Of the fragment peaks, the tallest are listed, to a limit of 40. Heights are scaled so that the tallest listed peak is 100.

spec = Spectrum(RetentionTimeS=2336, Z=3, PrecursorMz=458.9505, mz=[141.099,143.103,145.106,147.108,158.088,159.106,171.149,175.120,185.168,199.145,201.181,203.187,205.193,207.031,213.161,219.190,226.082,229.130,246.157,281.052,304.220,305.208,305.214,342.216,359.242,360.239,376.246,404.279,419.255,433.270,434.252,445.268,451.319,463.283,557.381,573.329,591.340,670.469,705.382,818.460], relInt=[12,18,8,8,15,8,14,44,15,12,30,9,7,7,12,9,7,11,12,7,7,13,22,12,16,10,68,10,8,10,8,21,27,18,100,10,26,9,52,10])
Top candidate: (itraq8)-ASQNLVVLAR - 99%
Elemental formula: C53[13C]7H107N18[15N]O17
Bonds covered: 8 of 9
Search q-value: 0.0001
From protein: Protein unc-45 homolog A (UNC45A, Q9H3U1)
Marked peaks: 557.381 (y5), 376.246 (b1), 705.382 (b4), 175.120 (y1), 591.340 (b3), 305.214 (cleaved tag), 445.268 (b2-H2O), 463.283 (b2), 359.242 (y3), 171.149 (internal-VV-CO), 246.157 (y2), 199.145 (internal-VV), 213.161 (internal-LV), 342.216 (y3-NH3), 229.130 (y2-NH3), 573.329 (b3-H2O), 818.460 (b5), 670.469 (y6)

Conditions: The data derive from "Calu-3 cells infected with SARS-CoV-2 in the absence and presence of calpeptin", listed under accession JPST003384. The sample derives from Homo sapiens. For digestion, trypsin was used. MS used: TripleTOF 5600.